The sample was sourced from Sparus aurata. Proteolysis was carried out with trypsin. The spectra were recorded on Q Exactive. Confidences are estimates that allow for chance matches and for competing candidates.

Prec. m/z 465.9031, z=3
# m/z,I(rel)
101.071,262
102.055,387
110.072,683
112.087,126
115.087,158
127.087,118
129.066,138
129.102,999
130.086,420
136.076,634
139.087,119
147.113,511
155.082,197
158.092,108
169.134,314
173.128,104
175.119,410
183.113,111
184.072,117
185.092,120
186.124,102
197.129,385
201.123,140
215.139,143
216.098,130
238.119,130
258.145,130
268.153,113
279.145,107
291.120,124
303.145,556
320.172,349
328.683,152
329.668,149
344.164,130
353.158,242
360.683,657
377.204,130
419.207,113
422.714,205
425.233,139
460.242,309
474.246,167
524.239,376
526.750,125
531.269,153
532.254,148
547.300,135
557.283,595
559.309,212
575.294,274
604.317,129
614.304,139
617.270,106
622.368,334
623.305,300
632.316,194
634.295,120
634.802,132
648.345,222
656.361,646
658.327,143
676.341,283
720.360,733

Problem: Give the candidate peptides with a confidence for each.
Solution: YRPGTTPVM(+15.99)TEK (confident)

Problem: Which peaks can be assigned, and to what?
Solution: immonium E 102.055; immonium R-NH3 112.087; y1-H2O+ 129.102; y1-NH3+ 130.086; immonium Y 136.076; y1+ 147.113; y2-H2O+ 258.145; b5-H2O++ 279.145; b2-NH3+ 303.145; b2+ 320.172; y6-CH4SO++ 328.683; b6-H2O++ 329.668; internal-PVM(+15.99) 344.164; y6++ 360.683; y3+ 377.204; y4-CH4SO+ 460.242; b4+ 474.246; y4+ 524.239; a5+ 547.300; b5-H2O+ 557.283; y5-CH4SO+ 559.309; b5+ 575.294; y5+ 623.305; a6+ 648.345; y6-CH4SO+ 656.361; b6-H2O+ 658.327; b6+ 676.341; y6+ 720.360

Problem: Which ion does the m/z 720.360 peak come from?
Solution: m/z 720.360 corresponds to y6+, i.e. the last 6 residues (PVMTEK), charge 1+.

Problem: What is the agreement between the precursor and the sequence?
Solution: The calculated m/z is 465.9027, so the error is +0.8 ppm.